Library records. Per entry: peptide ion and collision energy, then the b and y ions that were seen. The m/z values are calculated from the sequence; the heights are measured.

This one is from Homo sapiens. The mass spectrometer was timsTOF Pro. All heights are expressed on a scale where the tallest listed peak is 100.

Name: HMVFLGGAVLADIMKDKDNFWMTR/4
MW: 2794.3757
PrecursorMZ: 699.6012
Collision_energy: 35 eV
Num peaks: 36
269.11 31 b2
276.17 19 y2
314.67 28 b5 2+
368.18 30 b3
371.69 33 b7 2+
407.21 34 y3
407.21 42 b8 2+
515.24 32 b4
548.80 40 b11 2+
549.26 44 y8 2+
593.29 44 y4
628.33 20 b5
670.82 62 y10 2+
685.35 25 b6
728.38 55 b14 2+
736.34 100 y11 2+
740.35 32 y5
742.37 25 b7
813.41 34 b8
850.40 38 y13 2+
854.40 37 y6
885.92 43 y14 2+
912.48 23 b9
942.46 23 y15 2+
969.42 28 y7
991.99 27 y16 2+
1028.52 32 b19 2+
1056.02 22 y18 2+
1084.54 15 y19 2+
1097.52 7 y8
1102.06 7 b20 2+
1141.08 18 y20 2+
1214.61 24 y21 2+
1324.71 21 b13
1471.68 15 y11
1699.79 7 y13

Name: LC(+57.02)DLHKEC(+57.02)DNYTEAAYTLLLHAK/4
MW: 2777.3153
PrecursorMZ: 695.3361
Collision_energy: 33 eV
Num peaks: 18
355.21 17 y3
398.26 74 y7 2+
468.29 85 y4
515.31 31 y9 2+
550.83 70 y10 2+
581.38 79 y5
639.29 15 b5
665.87 32 y12 2+
694.46 56 y6
775.32 12 b12 2+
795.51 49 y7
839.85 69 b13 2+
875.36 60 b14 2+
910.88 100 b15 2+
958.57 26 y8
992.41 57 b16 2+
1029.61 14 y9
1100.65 26 y10

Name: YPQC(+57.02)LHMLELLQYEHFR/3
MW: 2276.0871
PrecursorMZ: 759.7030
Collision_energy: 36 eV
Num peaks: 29
322.19 100 y2
389.18 48 b3
400.18 38 b6 2+
459.25 9 y3
465.70 81 b7 2+
496.75 38 y7 2+
522.24 34 b8 2+
553.29 53 y8 2+
586.77 98 b9 2+
588.29 52 y4
643.31 62 b10 2+
662.30 14 b5
699.85 58 b11 2+
739.88 46 y11 2+
751.35 48 y5
763.88 34 b12 2+
799.36 43 b6
864.95 19 y13 2+
879.41 43 y6
930.40 33 b7
944.96 22 y14 2+
978.46 60 b15 2+
992.49 27 y7
1008.99 47 y15 2+
1043.48 26 b8
1057.52 23 y16 2+
1105.58 17 y8
1234.62 37 y9
1347.71 67 y10

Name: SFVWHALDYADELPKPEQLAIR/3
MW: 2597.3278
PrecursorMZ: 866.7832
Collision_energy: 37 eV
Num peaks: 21
235.11 27 b2
334.18 47 b3
520.26 62 b4
526.32 100 y9 2+
582.86 69 y10 2+
653.30 64 b11 2+
657.31 26 b5
704.89 51 y12 2+
728.35 32 b6
729.43 69 y6
740.41 36 y13 2+
821.94 30 y14 2+
826.48 97 y7
841.44 31 b7
936.00 32 y16 2+
954.57 43 y8
971.52 58 y17 2+
1040.05 97 y18 2+
1051.63 65 y9
1133.09 60 y19 2+
1547.72 12 b13

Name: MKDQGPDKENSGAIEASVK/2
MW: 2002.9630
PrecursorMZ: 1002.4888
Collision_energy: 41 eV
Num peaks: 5
503.23 47 b4
533.29 100 y5
646.38 51 y6
772.33 27 b7
975.51 60 y10

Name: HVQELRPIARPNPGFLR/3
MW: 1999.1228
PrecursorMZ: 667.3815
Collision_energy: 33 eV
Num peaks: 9
237.13 100 b2
295.18 73 y5 2+
589.35 28 y5
600.85 65 b10 2+
763.42 39 b6
783.44 66 b14 2+
800.44 50 y7
882.51 60 y15 2+
913.51 67 b16 2+

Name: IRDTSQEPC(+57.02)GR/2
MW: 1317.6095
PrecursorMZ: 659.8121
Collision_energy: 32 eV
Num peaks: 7
385.22 31 b3
486.27 100 b4
489.22 39 y4
618.27 47 y5
701.36 13 b6
746.33 61 y6
830.40 32 b7

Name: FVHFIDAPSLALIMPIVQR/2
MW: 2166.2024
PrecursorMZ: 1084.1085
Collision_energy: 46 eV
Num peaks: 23
303.18 20 y2
384.20 91 b3
402.25 28 y3
515.33 59 y4
531.27 72 b4
612.38 100 y5
644.36 58 b5
743.42 32 y6
759.38 56 b6
830.42 77 b7
856.51 48 y7
927.47 42 b8
969.59 9 y8
1014.50 35 b9
1040.63 39 y9
1127.59 9 b10
1240.74 71 y11
1311.71 21 b12
1337.80 35 y12
1408.83 47 y13
1424.79 35 b13
1523.86 46 y14
1636.95 19 y15

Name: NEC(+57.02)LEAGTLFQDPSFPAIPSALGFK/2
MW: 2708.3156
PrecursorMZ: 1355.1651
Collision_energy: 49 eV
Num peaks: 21
294.18 47 y2
351.20 25 y3
404.12 23 b3
464.29 28 y4
517.21 6 b4
535.32 22 y5
622.36 13 y6
646.25 24 b5
717.29 14 b6
719.41 100 y7
774.31 20 b7
832.49 35 y8
875.36 24 b8
988.44 6 b9
1000.58 48 y10
1135.51 30 b10
1263.57 16 b11
1331.74 13 y13
1378.59 13 b12
1446.76 14 y14
1574.82 6 y15